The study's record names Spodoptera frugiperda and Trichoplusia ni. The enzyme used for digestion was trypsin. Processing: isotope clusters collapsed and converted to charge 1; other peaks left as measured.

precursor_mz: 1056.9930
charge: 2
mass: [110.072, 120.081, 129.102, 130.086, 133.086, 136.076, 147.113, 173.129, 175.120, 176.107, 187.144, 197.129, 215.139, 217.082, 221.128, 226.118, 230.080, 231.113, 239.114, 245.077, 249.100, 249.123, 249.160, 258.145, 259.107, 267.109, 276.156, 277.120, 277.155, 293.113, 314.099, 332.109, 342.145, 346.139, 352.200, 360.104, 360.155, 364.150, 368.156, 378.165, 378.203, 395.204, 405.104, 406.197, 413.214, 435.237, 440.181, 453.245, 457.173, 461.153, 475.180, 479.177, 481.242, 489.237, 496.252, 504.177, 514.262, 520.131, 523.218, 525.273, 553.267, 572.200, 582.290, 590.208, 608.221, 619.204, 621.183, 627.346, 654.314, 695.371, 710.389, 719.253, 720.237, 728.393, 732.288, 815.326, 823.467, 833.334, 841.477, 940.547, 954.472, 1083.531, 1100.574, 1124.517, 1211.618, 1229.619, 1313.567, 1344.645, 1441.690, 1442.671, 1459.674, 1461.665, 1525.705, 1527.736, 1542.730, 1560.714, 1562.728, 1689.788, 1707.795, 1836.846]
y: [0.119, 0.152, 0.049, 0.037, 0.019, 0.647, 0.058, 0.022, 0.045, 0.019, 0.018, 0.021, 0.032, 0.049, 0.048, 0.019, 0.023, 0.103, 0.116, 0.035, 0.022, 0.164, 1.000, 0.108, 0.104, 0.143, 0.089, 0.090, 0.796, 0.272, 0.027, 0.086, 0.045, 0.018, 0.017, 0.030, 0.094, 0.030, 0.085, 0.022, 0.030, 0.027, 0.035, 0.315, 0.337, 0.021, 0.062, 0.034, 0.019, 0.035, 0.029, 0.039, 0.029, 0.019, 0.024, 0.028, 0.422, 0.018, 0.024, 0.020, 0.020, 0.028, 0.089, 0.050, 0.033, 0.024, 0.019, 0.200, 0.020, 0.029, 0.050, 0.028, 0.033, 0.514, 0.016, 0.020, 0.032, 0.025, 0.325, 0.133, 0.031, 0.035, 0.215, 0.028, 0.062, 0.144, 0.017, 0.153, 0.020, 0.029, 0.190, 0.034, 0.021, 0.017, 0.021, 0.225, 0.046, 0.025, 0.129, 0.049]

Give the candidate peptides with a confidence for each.
LYEFTDDEC[+57.0215]VITLTHEK - 0.99

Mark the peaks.
y1 at 147.113 | y2 at 276.156 | y3 at 413.214 | y4 at 514.262 | y5 at 627.346 | y6 at 728.393 | y7 at 841.477 | y8 at 940.547 | y9 at 1100.574 | y10 at 1229.619 | y11 at 1344.645 | y12 at 1459.674 | y13 at 1560.714 | y14 at 1707.795 | y15 at 1836.846 | b2 at 277.155 | b3 at 406.197 | b4 at 553.267 | b5 at 654.314 | y1-H2O at 129.102 | y1-NH3 at 130.086 | y2-H2O at 258.145 | y3-H2O at 395.204 | y4-H2O at 496.252 | y6-H2O at 710.389 | y7-H2O at 823.467 | y10-H2O at 1211.618 | y14-H2O at 1689.788 | a2 at 249.160 | a3 at 378.203 | a4 at 525.273 | internal-IT-CO at 187.144 | internal-IT-H2O at 197.129 | internal-IT at 215.139 | internal-TD at 217.082 | internal-FT-CO at 221.128 | internal-FT-H2O at 231.113 | internal-TH at 239.114 | internal-DE at 245.077 | internal-HE-H2O at 249.100 | internal-FT at 249.123 | internal-EF-H2O at 259.107 | internal-HE at 267.109 | internal-EF at 277.120 | internal-YE at 293.113 | internal-TDD-H2O at 314.099 | internal-TDD at 332.109 | internal-FTD-H2O at 346.139 | internal-LTH at 352.200 | internal-DDE at 360.104 | internal-EFT-H2O at 360.155 | internal-FTD at 364.150 | internal-THE at 368.156 | internal-EFT at 378.165 | internal-DEC[+57.0215] at 405.104 | internal-YEF at 440.181 | internal-TLTH at 453.245 | internal-TDDE at 461.153 | internal-FTDD at 479.177 | internal-LTHE at 481.242 | internal-DEC[+57.0215]V at 504.177 | internal-DDEC[+57.0215] at 520.131 | imm(H) at 110.072 | imm(F) at 120.081 | imm(Y) at 136.076

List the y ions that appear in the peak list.
y1, y2, y3, y4, y5, y6, y7, y8, y9, y10, y11, y12, y13, y14 and y15.

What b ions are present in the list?
b2, b3, b4 and b5.

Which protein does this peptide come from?
SFRICE_000133 (SFRICE_000133, A0A2H1W239, Spodoptera frugiperda), residues 105 to 121 (shared; other genes: 1).